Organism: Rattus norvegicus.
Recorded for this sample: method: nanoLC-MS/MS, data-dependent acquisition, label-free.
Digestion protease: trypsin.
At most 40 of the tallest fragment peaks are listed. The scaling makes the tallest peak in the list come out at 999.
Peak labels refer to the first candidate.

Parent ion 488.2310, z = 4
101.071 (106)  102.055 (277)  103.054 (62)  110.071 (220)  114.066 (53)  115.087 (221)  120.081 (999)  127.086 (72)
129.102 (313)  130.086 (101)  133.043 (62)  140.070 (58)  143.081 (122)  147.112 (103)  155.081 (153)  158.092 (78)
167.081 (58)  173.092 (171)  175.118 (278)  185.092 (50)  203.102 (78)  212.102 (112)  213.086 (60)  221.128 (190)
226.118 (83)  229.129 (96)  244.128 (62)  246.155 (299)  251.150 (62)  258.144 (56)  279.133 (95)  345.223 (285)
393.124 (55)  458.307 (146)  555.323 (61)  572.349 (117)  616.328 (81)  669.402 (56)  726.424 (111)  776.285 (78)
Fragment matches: 175.118 [y1+]; 246.155 [y2+]; 345.223 [y3+]; 458.307 [y4+]; 572.349 [y5+]; 669.402 [y6+]; 726.424 [y7+]; 143.081 [b2+]; 776.285 [b7+]; 158.092 [y1-NH3+]; 229.129 [y2-NH3+]; 555.323 [y5-NH3+]; 185.092 [b4-NH3++]; 115.087 [a2+]; 127.086 [internal-GP-CO]; 155.081 [internal-GP]; 173.092 [internal-AT]; 212.102 [internal-PN]; 244.128 [internal-DK]; 102.055 [immonium E]; 120.081 [immonium F]; 133.043 [immonium C(cam)]
Proposed peptides:
- AADKDN[Deamidated]C[Carbamidomethyl]FATEGPNLVAR: good, 90%
Formula: C81H128N24O30S
Precursor mass error: +0.0 ppm
Backbone bonds with an ion: 9 of 17
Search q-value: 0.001
From protein: Albumin (Alb, P02770)
Protein's organism: Rattus norvegicus
Observed mass: 1948.895 Da